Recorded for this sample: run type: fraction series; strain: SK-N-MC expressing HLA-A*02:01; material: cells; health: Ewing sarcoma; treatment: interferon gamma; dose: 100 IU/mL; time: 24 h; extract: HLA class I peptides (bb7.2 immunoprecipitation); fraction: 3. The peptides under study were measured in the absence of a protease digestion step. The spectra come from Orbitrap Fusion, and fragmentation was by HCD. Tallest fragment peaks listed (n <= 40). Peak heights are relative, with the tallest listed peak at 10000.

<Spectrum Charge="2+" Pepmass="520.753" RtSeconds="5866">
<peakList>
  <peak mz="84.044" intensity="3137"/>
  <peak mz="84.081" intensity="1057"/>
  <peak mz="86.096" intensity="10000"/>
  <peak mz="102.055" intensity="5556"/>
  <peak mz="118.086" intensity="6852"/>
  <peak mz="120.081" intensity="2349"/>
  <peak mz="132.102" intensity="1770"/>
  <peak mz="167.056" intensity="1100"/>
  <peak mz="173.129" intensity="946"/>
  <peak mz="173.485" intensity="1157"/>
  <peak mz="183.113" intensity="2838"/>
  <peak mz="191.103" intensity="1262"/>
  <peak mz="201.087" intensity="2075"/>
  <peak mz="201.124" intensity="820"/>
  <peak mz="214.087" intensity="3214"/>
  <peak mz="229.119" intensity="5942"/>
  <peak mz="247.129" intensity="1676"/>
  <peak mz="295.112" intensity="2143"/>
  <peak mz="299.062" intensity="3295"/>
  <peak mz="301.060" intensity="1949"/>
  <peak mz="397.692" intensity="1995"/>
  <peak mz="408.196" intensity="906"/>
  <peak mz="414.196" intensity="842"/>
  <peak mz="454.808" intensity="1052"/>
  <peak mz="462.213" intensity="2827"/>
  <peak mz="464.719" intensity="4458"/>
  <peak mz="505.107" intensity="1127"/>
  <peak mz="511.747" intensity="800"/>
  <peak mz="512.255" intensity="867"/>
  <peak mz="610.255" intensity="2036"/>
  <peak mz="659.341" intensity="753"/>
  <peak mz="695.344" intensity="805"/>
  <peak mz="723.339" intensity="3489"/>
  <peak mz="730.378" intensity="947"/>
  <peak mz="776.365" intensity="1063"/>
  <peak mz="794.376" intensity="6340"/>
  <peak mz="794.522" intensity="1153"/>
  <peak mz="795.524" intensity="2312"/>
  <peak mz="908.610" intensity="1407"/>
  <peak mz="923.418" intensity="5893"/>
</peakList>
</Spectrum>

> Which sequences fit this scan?
FM(ox)LSDLAEV
Confidence: 99%
Competing matches: none in contention

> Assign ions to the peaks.
84.04 E-H2O immonium
86.10 L/I immonium
102.06 E immonium
118.09 y1
120.08 F immonium
173.13 internal LS-CO
183.11 internal LS-H2O
201.09 internal AE
201.12 internal LS
229.12 y2-H2O
247.13 y2
295.11 b2
408.20 b3
511.75 p-H2O++
610.26 b5
659.34 b6-CH4SO
695.34 a6
723.34 b6
730.38 b7-CH4SO
776.37 b7-H2O
794.38 b7
923.42 b8